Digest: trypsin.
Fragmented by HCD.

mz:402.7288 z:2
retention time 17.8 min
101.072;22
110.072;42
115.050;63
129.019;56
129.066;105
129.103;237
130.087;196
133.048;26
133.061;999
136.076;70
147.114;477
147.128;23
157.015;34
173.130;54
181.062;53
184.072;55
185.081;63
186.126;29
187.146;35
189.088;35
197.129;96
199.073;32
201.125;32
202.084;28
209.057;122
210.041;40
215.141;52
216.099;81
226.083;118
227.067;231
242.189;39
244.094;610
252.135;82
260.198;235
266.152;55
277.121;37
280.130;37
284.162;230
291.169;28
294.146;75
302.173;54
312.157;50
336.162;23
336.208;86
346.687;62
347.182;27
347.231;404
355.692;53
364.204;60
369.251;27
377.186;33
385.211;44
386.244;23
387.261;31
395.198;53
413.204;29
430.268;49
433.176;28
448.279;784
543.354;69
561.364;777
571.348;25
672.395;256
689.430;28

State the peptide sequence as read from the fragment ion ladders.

A precursor at m/z 402.7288 with charge 2+ means a neutral mass of 803.443 Da.

y fragments, read from the C-terminus, starting with one water and one proton (19.018):
y1 147.114: +128.096 = K
y2 260.198: +113.084 = L/I
y3 347.231: +87.033 = S
y4 448.279: +101.048 = T
y5 561.364: +113.085 = L/I
From: last y ion; to: whole peptide (MH+); difference: 243.09 = a mass that would fit D + Q, or E + N, or G + W

Result: (243.09 Da)LTSLK, incomplete where a mass is shown. Leu and Ile weigh the same, so both are written L.

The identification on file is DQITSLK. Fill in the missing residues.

- DQ: calculated 243.086, observed 243.09
The peptide's calculated mass is 803.439 Da.

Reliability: 99%
What each peak is:
- imm Q, 101.072
- y1-H2O+, 129.103
- y1-NH3+, 130.087
- y1+, 147.114
- int(SL-CO), 173.130
- int(IT-CO), 187.146
- int(TS), 189.088
- int(IT-H2O), 197.129
- int(SL), 201.125
- int(IT), 215.141
- a2+, 216.099
- b2-H2O+, 226.083
- b2-NH3+, 227.067
- y2-H2O+, 242.189
- b2+, 244.094
- y2+, 260.198
- int(ITS-H2O), 284.162
- int(ITS), 302.173
- y6-H2O++, 336.208
- y3+, 347.231
- y4-H2O+, 430.268
- y4+, 448.279
- y5-H2O+, 543.354
- y5+, 561.364
- y6-NH3+, 672.395